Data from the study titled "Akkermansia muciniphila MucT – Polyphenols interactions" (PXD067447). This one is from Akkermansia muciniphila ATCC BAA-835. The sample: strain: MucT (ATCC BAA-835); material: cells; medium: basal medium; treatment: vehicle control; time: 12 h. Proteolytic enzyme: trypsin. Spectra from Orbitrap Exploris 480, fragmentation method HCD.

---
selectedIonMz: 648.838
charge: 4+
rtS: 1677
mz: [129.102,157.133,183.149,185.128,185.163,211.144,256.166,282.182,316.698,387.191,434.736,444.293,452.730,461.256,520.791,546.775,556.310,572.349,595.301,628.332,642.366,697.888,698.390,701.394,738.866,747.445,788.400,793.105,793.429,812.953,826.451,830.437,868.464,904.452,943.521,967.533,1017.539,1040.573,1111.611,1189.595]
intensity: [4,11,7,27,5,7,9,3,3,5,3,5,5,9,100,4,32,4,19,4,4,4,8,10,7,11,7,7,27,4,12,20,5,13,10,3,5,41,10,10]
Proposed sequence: VYRQLEDIVC(+71.04)IPHEEAIHASAK
Confidence: 40%
Measured neutral mass: 2591.323 Da
Assignments:
546.775 → y10++
1189.595 → y11
595.301 → y11++
738.866 → y13++
788.400 → y14++
904.452 → b7
452.730 → b7++
1017.539 → b8
129.102 → y1-H2O
642.366 → b5-H2O